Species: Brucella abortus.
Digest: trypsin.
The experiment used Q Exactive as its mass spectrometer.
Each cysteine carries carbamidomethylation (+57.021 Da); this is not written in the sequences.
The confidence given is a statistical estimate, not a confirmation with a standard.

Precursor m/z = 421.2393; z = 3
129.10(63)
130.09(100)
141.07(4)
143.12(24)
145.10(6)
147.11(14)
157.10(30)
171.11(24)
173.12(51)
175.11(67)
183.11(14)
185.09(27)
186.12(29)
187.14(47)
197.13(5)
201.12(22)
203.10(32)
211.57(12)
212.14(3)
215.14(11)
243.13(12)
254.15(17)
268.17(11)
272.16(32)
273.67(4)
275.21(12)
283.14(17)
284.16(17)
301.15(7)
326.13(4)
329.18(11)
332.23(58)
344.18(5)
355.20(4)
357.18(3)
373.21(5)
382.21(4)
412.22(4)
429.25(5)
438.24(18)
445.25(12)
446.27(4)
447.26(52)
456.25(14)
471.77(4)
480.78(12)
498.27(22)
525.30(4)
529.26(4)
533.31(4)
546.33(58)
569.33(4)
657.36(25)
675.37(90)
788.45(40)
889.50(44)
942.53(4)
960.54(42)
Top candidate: TTVATIEVDGKK
Assignment confidence: 0.99
PTMs: none; Elemental formula: C54H96N14O20; Explained intensity: 84%; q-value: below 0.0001; Protein: Large ribosomal subunit protein bL25 (rplY, Q57BY2); Protein positions: 61-72; Species: Brucella abortus; Order not fixed by the main ion series: none
Ion assignments: y1-H2O 129.10, y1-NH3 130.09, internal VA-CO 143.12, y1 147.11, internal VA 171.11, a2 175.11, internal TV-H2O 183.11, b2-H2O 185.09, internal GK 186.12, internal TI-CO 187.14, internal TI-H2O 197.13, internal TV 201.12, b2 203.10, internal TI 215.14, internal IE 243.13, internal TVA-H2O 254.15, internal TVA 272.16, y5 2+ 273.67, y2 275.21, b3-H2O 284.16, internal DGK 301.15, y6-H2O 2+ 329.18, y3 332.23, internal TIE 344.18, b4-H2O 355.20, b4 373.21, y4-H2O 429.25, y8 2+ 445.25, y4 447.26, b5-H2O 456.25, y9-H2O 2+ 471.77, y9 2+ 480.78, y5 546.33, b6-H2O 569.33, y6-H2O 657.36, y6 675.37, y7 788.45, y8 889.50, y9-H2O 942.53, y9 960.54